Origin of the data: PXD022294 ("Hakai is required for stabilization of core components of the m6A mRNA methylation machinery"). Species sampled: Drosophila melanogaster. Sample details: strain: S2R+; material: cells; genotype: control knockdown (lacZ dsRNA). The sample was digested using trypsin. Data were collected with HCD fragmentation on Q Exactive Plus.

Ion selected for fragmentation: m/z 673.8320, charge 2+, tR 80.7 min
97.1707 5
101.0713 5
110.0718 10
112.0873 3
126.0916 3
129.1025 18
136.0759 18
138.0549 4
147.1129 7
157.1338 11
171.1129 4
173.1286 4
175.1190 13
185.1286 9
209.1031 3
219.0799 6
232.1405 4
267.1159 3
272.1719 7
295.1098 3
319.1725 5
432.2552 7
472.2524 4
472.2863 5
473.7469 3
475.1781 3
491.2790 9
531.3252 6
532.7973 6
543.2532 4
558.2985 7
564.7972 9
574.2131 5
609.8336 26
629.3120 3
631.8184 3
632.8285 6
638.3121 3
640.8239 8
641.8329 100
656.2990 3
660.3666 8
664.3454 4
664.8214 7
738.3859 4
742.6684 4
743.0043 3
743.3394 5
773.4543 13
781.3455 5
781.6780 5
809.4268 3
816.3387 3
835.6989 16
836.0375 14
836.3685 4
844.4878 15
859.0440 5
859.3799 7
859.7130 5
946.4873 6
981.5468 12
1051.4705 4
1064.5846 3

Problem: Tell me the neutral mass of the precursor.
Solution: From (m/z − 1.00728) × 2 we get 1345.649 Da.

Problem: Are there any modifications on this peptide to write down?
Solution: Yes, the following: oxidation on M2 and oxidation on M3.

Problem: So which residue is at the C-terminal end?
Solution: Arginine (R)

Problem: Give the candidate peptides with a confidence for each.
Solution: AM(+15.99)M(+15.99)HALEVLSGR - 99%

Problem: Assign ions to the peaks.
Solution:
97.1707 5 unknown
101.0713 5 unknown
110.0718 10 Imm-H
112.0873 3 Imm-R-17
126.0916 3 unknown
129.1025 18 unknown
136.0759 18 unknown
138.0549 4 unknown
147.1129 7 unknown
157.1338 11 unknown
171.1129 4 unknown
173.1286 4 unknown
175.1190 13 y1
185.1286 9 unknown
209.1031 3 unknown
219.0799 6 b2
232.1405 4 y2
267.1159 3 unknown
272.1719 7 unknown
295.1098 3 unknown
319.1725 5 y3
432.2552 7 y4
472.2524 4 unknown
472.2863 5 unknown
473.7469 3 unknown
475.1781 3 unknown
491.2790 9 y9^2+
531.3252 6 y5
532.7973 6 y10-64^2+
543.2532 4 unknown
558.2985 7 unknown
564.7972 9 y10^2+
574.2131 5 b5
609.8336 26 unknown
629.3120 3 y11-18^2+
631.8184 3 unknown
632.8285 6 unknown
638.3121 3 y11^2+
640.8239 8 unknown
641.8329 100 parent-64^2+
656.2990 3 unknown
660.3666 8 y6
664.3454 4 unknown
664.8214 7 parent-18^2+
738.3859 4 unknown
742.6684 4 unknown
743.0043 3 unknown
743.3394 5 unknown
773.4543 13 y7
781.3455 5 unknown
781.6780 5 unknown
809.4268 3 unknown
816.3387 3 b7
835.6989 16 unknown
836.0375 14 unknown
836.3685 4 unknown
844.4878 15 y8
859.0440 5 unknown
859.3799 7 unknown
859.7130 5 unknown
946.4873 6 unknown
981.5468 12 y9
1051.4705 4 unknown
1064.5846 3 y10-64

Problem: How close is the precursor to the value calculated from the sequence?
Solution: Using the theoretical m/z of 673.8314, one obtains an error of +0.9 ppm.

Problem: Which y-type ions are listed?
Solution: y1, y2, y3, y4, y5, y6, y7, y8, y9, y10 and y11.

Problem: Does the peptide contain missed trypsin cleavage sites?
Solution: The peptide contains none.

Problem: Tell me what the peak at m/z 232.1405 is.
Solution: The ion y2 accounts for m/z 232.1405: the last 2 residues (GR), charge 1+.